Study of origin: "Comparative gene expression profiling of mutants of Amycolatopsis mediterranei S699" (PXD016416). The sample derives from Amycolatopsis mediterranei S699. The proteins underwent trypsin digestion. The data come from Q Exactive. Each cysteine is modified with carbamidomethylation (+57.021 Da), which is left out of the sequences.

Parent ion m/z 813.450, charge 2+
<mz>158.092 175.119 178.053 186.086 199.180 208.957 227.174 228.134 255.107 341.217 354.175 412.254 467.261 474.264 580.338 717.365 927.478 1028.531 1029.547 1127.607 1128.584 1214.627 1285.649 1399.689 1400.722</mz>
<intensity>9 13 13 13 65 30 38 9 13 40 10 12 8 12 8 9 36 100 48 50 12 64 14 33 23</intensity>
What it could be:
1. IINASVTNPELGLER [99%]
Modifications: none
Elemental formula: C70H120N20O24
Calculated monoisotopic mass: 1624.8784 Da
Share of listed intensity explained: 69%
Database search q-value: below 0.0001
Protein match: Ornithine cyclodeaminase (RAM_31940, A0A9R0UBI8)
Protein positions: 86-100
Order not shown by the fragments: N8-L11, G12-E14
Matched peaks: [(175.119, "y1"), (474.264, "y4"), (927.478, "y8"), (1028.531, "y9"), (1127.607, "y10"), (1214.627, "y11"), (227.174, "b2"), (341.217, "b3"), (412.254, "b4"), (158.092, "y1-NH3"), (580.338, "b6-H2O"), (199.180, "a2"), (186.086, "internal-NA"), (228.134, "internal-IN")]